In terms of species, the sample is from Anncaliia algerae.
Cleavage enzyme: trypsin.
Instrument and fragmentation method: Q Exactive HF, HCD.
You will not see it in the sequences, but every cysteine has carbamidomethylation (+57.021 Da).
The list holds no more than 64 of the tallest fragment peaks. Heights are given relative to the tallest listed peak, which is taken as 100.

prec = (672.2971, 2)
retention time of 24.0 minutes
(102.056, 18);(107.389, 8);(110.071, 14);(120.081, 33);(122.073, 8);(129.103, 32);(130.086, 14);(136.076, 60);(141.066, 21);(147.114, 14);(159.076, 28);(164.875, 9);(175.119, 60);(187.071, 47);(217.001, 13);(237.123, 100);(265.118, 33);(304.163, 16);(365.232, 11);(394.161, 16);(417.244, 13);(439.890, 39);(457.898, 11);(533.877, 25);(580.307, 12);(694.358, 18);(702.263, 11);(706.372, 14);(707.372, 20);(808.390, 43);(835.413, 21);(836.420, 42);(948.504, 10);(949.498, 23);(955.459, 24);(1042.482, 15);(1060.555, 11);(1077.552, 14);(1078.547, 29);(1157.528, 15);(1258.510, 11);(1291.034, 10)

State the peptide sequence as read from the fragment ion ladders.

The neutral mass is 1342.580 Da for the 2+ precursor at m/z 672.2971.

The y series is read from the C-terminus and starts from water plus a proton (19.018):
y1 175.119: +156.101 = R
y2 304.163: +129.044 = E
y3 417.244: +113.081 = L/I
y4 580.307: +163.063 = Y
y5 694.358: +114.051 = N
y6 808.390: +114.032 = N
y7 955.459: +147.069 = F
y8 1042.482: +87.023 = S
y9 1157.528: +115.046 = D
Mass difference, last y ion to MH+: 186.06 = a gap that may be A + D, or E + G (this step gives no order)

What the steps support is [186.06 Da]DSFNNYLER; they leave the rest open. L = Leu or Ile.

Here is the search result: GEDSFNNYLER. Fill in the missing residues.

GE weighs 186.064, for the gap of 186.06.
Total: 1342.579 Da calculated, 1342.580 Da from the precursor.

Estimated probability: 99%
Identified fragments: immonium E (102.06) | immonium F (120.08) | immonium Y (136.08) | a(2) (159.08) | y(1) (175.12) | b(2) (187.07) | y(2) (304.16) | y(3) (417.24) | y(4) (580.31) | y(5) (694.36) | y(6) (808.39) | y(7) (955.46) | y(8) (1042.48) | y(9) (1157.53)